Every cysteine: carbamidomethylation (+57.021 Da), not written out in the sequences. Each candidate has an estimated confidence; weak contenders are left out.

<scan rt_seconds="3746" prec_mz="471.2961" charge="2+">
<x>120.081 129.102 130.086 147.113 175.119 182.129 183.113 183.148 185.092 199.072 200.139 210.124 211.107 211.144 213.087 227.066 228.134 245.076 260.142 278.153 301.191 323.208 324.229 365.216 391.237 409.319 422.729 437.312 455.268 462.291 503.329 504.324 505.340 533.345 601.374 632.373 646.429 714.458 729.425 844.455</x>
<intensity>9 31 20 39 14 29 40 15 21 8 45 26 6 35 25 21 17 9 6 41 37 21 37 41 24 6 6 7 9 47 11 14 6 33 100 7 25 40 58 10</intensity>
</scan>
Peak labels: {"y1 +K": 147.113, "y2 +M": 278.153, "y3 +I": 391.237, "y4 +L": 504.324, "y5 +P": 601.374, "y5 2+": 301.191, "y6 +L": 714.458, "b2 +QV": 228.134, "y1-H2O": 129.102, "y1-NH3": 130.086, "y2-H2O": 260.142, "b2-H2O": 210.124, "b2-NH3": 211.107, "b3-H2O": 323.208, "b5-H2O": 533.345, "b6-H2O": 646.429, "a2": 200.139, "parent-H2O 2+": 462.291, "int. LP-CO": 183.148, "int. LP": 211.144, "int. LPL": 324.229, "int. LPLI": 437.312, "int. PLIM": 455.268}
Sequence: QVLPLIMK (confidence 99%)
PTMs: none
Chemical formula: C44H80N10O10S
Calculated mass: 940.5780 Da
Precursor error: -0.3 ppm
Share of listed intensity explained: 68%
Bonds covered: 6 of 7
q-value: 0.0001
From protein: PLA2c domain-containing protein (LOC127356989, A0A8C4P078)
Residues: 392-399
Organism: Dicentrarchus labrax
Measured neutral mass: 940.578 Da
Order not shown by the fragments: Q1-V2

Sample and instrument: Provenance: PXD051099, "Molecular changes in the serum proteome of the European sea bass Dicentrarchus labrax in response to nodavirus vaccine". Origin (species): Dicentrarchus labrax. Sample conditions: material: blood serum. The protein sample was treated with trypsin for digestion. The measurements were made on Orbitrap Exploris 480.